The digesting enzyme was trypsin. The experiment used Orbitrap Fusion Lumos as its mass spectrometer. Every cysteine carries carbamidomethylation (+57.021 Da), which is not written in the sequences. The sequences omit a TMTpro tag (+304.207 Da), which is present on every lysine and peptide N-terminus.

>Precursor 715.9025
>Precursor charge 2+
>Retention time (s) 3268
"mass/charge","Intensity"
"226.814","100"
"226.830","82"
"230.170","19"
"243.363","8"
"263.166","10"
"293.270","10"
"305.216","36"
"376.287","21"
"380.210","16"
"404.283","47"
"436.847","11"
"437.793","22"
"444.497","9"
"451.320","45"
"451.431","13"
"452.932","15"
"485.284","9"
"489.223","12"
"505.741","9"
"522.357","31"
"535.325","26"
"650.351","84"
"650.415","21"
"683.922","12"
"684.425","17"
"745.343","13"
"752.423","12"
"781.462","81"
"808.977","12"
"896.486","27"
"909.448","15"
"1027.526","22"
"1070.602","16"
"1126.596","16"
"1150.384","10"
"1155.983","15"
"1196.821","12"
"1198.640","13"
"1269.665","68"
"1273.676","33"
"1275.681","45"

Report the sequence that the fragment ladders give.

A precursor at m/z 715.9025 with charge 2+ means a neutral mass of 1429.790 Da.

y series read C-terminus first; origin at water plus a proton (19.018):
y1 451.320: +432.302 = K(+304.21)
y2 522.357: +71.037 = A
y3 650.415: +128.058 = Q
y4 781.462: +131.047 = M
y5 896.486: +115.024 = a gap consistent with D
y6 1027.526: +131.040 = M
Last y ion to MH+: 403.27 = V with the terminal +304.21

With a proton (1.007) as the starting point, the b ladder from the N-terminus reads:
b1 404.283: +403.276 = V with the terminal +304.21
b2 535.325: +131.042 = M
b3 650.351: +115.026 = a gap consistent with D
b5 909.448: +259.097 = a mass that would fit C(+57.02) + V, or M + Q
How far from the last b ion to MH+ minus water? 503.34 = a mass that would fit A + K(+304.21)

These steps get as far as VM[115.026 Da]MQAK, leaving the gaps open.

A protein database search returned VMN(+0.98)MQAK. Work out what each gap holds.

The gap of 115.026 is N(+0.98), calculated 115.027.
Total: 1429.792 Da calculated, 1429.790 Da from the precursor.

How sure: 99%
Fragment annotation:
650.35 → b3+
781.46 → y4+
404.28 → b1+
451.32 → y1+
305.22 → cleaved tag
522.36 → y2+
896.49 → y5+
535.33 → b2+
1027.53 → y6+
376.29 → a1+
650.42 → y3+
909.45 → b5+